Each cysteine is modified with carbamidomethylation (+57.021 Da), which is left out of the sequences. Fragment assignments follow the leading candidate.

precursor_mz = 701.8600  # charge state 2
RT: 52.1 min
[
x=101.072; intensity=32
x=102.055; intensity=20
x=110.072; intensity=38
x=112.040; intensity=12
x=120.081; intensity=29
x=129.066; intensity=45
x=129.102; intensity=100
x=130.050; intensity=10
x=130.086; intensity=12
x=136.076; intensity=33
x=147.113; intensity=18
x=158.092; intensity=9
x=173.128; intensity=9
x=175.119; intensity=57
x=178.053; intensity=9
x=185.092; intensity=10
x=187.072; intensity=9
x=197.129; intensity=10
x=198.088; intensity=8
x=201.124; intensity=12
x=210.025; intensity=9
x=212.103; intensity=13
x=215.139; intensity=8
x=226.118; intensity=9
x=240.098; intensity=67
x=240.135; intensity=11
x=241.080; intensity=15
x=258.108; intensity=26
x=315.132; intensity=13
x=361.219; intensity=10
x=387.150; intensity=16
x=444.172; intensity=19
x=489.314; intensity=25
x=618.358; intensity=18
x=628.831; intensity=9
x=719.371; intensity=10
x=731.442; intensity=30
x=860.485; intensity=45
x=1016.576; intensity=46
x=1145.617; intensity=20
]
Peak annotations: y1 (175.119), y3 (361.219), y4 (489.314), y5 (618.358), y6 (731.442), y7 (860.485), y9 (1016.576), y10 (1145.617), b1 (130.050), b2 (258.108), b3 (387.150), b4 (444.172), y1-NH3 (158.092), y11-NH3++ (628.831), b2-H2O (240.098), b2-NH3 (241.080), a1 (102.055), internal-EG (187.072), internal-QEG (315.132), imm. Q (101.072)
Rank 1: [+42.0106]-SQEGVELEKSVR [99%]
Mods: acetylation on the N-terminus; Formula: C58H99N17O23; Mass error: -3.2 ppm; Intensity explained: 55%; Bond coverage: 10 of 11; Protein: Shiftless antiviral inhibitor of ribosomal frameshifting protein (SHFL, Q9NUL5); Measured neutral mass: 1401.705 Da

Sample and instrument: Sample: Homo sapiens. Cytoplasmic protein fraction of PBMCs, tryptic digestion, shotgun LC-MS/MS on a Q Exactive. Sample conditions: material: peripheral blood mononuclear cells; treatment: inflammatory stimulation; extract: cytoplasmic protein fraction; method: Q Exactive, shotgun LC-MS/MS. Protein digestion was performed with trypsin. The method of fragmentation was HCD.